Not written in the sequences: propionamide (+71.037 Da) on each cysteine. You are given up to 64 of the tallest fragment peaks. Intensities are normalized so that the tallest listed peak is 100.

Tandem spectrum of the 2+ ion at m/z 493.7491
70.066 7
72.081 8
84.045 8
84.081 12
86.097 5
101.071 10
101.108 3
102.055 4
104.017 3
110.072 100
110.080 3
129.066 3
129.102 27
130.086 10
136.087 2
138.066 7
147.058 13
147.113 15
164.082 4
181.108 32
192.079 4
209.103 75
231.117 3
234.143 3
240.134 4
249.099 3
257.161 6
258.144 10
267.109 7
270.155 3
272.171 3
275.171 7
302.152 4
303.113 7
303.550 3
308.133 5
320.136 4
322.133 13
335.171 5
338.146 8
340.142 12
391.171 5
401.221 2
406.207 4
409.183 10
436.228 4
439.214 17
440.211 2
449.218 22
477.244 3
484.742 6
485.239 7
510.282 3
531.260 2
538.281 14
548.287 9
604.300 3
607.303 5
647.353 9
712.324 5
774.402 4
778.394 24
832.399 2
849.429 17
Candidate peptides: {"HAMVVCQK": "99%"}
Chemical formula: C41H71N13O11S2
Intensity explained: 78%
Backbone bonds with an ion: 7 of 7
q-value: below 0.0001
From protein: 2-oxoadipate dehydrogenase complex component E1 (DHTKD1, A0A3Q1M6S6)
Protein's organism: Bos taurus
Measured neutral mass: 985.484 Da
Order not shown by the fragments: none
Peak labels: 147.11: y1, 275.17: y2, 449.22: y3, 548.29: y4, 647.35: y5, 778.39: y6, 849.43: y7, 209.10: b2, 340.14: b3, 439.21: b4, 538.28: b5, 712.32: b6, 129.10: y1-H2O, 130.09: y1-NH3, 257.16: y2-H2O, 258.14: y2-NH3, 531.26: y4-NH3, 832.40: y7-NH3, 322.13: b3-H2O, 181.11: a2, 510.28: a5, 484.74: p-H2O 2+, 485.24: p-NH3 2+, 231.12: internal-MV, 302.15: internal-AMV, 303.11: internal-CQ, 401.22: internal-AMVV, 72.08: imm(V), 84.05: imm(Q-NH3), 84.08: imm(K-NH3), 101.07: imm(Q), 101.11: imm(K), 110.07: imm(H)

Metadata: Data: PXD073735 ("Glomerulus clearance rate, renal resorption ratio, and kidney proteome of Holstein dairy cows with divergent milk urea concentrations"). The sample was taken from Bos taurus. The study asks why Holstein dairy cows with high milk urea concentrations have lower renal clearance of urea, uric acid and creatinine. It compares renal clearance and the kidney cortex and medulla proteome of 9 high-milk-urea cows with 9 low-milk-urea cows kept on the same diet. Experimental condition: strain: German Holstein; material: kidney cortex and medulla; medium: total mixed ration, 15% crude protein. Enzyme: trypsin. Instrument | Q Exactive HF.